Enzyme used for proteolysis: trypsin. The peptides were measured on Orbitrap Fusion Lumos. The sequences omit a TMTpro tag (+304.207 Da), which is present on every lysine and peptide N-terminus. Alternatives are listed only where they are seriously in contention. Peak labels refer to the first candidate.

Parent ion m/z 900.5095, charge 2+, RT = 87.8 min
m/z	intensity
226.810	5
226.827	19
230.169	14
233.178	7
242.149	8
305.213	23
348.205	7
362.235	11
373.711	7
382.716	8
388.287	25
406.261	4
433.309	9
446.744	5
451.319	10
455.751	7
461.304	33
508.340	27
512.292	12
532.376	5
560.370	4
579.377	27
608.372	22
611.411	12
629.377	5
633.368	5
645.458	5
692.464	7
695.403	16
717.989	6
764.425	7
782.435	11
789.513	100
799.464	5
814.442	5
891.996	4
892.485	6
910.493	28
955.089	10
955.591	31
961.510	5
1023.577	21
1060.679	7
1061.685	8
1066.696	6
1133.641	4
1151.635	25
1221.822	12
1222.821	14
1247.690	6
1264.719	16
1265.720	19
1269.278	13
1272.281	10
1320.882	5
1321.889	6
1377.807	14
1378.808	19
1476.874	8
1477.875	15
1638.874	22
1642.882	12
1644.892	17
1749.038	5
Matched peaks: 305.213 -> cleaved tag; 1247.690 -> y10; 961.510 -> b5; 814.442 -> b4; 406.261 -> b1; 1133.641 -> y9; 891.996 -> precursor-17^2+
Proposed sequence: TFNFFINQPLVR, probability 45% / TFNFFLNQPLVR, probability 45%
The sequence fits with Ile and with Leu.